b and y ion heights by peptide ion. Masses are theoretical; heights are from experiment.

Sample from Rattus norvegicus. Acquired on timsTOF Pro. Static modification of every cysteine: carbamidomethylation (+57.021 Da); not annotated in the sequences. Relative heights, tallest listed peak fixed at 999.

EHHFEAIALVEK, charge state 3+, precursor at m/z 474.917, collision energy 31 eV
276.155 349 = y2+; 340.643 999 = b5++; 376.162 767 = b6++; 404.168 589 = b3+; 551.236 643 = b4+; 559.345 472 = y5+; 672.429 441 = y6+; 680.279 70 = b5+; 751.316 472 = b6+; 935.437 318 = b8+

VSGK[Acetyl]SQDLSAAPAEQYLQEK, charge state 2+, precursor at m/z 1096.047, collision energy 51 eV
404.214 276 = y3+; 414.235 303 = b4+; 501.267 250 = b5+; 517.298 324 = y4+; 629.325 298 = b6+; 680.361 112 = y5+; 744.352 675 = b7+; 808.420 298 = y6+; 857.436 383 = b8+; 937.463 335 = y7+;
944.468 112 = b9+; 1015.505 298 = b10+; 1086.543 484 = b11+; 1105.552 999 = y9+; 1176.589 197 = y10+; 1183.595 191 = b12+; 1247.627 128 = y11+; 1334.659 239 = y12+; 1447.743 138 = y13+; 1562.770 441 = y14+

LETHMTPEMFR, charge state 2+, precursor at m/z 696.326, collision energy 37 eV
243.134 247 = b2+; 453.228 703 = y3+; 481.241 427 = b4+; 582.270 359 = y4+; 612.281 412 = b5+; 679.323 519 = y5+; 713.329 218 = b6+; 780.371 999 = y6+; 810.381 271 = b7+; 911.411 480 = y7+;
1048.470 519 = y8+; 1070.464 320 = b9+; 1149.518 238 = y9+; 1278.561 218 = y10+

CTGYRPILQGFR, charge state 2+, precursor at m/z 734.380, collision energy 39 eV
507.267 999 = y4+; 620.352 356 = y5+; 638.271 813 = b5+; 830.488 847 = y7+; 848.408 305 = b7+; 961.492 796 = b8+; 1089.551 152 = b9+; 1293.641 186 = b11+

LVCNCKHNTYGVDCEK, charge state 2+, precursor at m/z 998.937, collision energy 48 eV
436.186 618 = y3+; 707.303 898 = y6+; 971.414 438 = y8+; 1026.461 662 = b8+; 1085.457 359 = y9+; 1127.508 427 = b9+; 1222.516 887 = y10+; 1350.611 999 = y11+

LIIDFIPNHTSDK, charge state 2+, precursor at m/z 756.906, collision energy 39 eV
227.175 616 = b2+; 262.140 731 = y2+; 340.259 490 = b3+; 349.172 794 = y3+; 450.219 705 = y4+; 455.286 259 = b4+; 587.278 731 = y5+; 602.355 80 = b5+; 715.439 999 = b6+; 798.374 901 = y7+;
911.458 535 = y8+; 1058.526 553 = y9+; 1173.553 401 = y10+; 1286.638 598 = y11+; 1366.700 223 = b12+

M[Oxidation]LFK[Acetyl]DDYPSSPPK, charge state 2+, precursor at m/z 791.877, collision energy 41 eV
244.166 329 = y2+; 261.127 335 = b2+; 341.218 528 = y3+; 408.195 999 = b3+; 428.250 369 = y4+; 515.282 386 = y5+; 578.301 119 = b4+; 612.335 619 = y6+; 693.328 324 = b5+; 775.398 437 = y7+;
808.355 346 = b6+; 890.425 210 = y8+; 971.418 352 = b7+; 1005.452 562 = y9+; 1155.503 272 = b9+; 1175.558 255 = y10+; 1242.535 136 = b10+; 1322.626 272 = y11+

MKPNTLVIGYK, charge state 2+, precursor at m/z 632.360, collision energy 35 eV
260.143 186 = b2+; 367.198 308 = y3+; 480.282 148 = y4+; 572.286 137 = b5+; 579.350 399 = y5+; 692.434 95 = y6+; 784.439 334 = b7+; 793.482 251 = y7+; 897.523 38 = b8+; 907.525 205 = y8+;
954.544 182 = b9+; 1004.578 999 = y9+

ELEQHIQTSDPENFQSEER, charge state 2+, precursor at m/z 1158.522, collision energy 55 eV
520.236 484 = y4+; 637.294 999 = b5+; 750.378 444 = b6+; 878.437 323 = b7+; 1038.449 434 = y8+; 1135.501 131 = y9+; 1181.543 383 = b10+; 1250.528 212 = y10+